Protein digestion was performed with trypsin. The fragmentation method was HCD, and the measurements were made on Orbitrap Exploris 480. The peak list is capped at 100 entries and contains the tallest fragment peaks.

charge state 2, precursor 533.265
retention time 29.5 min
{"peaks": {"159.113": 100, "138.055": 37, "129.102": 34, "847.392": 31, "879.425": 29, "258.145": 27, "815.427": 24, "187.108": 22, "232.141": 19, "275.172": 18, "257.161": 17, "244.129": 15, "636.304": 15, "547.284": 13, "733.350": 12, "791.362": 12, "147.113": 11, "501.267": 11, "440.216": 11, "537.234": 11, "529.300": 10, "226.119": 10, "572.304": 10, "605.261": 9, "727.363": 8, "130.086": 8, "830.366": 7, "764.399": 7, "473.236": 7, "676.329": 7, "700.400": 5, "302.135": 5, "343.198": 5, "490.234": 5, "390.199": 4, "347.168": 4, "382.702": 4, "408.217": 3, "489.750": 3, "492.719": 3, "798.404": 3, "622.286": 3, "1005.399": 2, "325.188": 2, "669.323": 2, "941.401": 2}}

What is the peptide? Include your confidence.
SVDKVM[Oxidation]DQK
Reliability: 99%
Alternatives: none

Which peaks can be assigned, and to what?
[(147.11, "y1 +K"), (275.17, "y2 +Q"), (390.20, "y3 +D"), (537.23, "y4 +M[Oxidation]"), (636.30, "y5 +V"), (764.40, "y6 +K"), (382.70, "y6^2+"), (879.43, "y7 +D"), (440.22, "y7^2+"), (489.75, "y8^2+ +V"), (187.11, "b2 +SV"), (302.14, "b3 +D"), (529.30, "b5 +KV"), (676.33, "b6 +M[Oxidation]"), (791.36, "b7 +D"), (129.10, "y1-18"), (130.09, "y1-17"), (257.16, "y2-18"), (258.15, "y2-17"), (473.24, "y4-64"), (572.30, "y5-64"), (700.40, "y6-64"), (815.43, "y7-64"), (408.22, "y7-64^2+"), (727.36, "b7-64"), (159.11, "a2"), (501.27, "prec-64^2+"), (244.13, "internal DK"), (343.20, "internal VDK"), (490.23, "internal DKVM[Oxidation]")]

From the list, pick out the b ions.
b2, b3, b5, b6 and b7.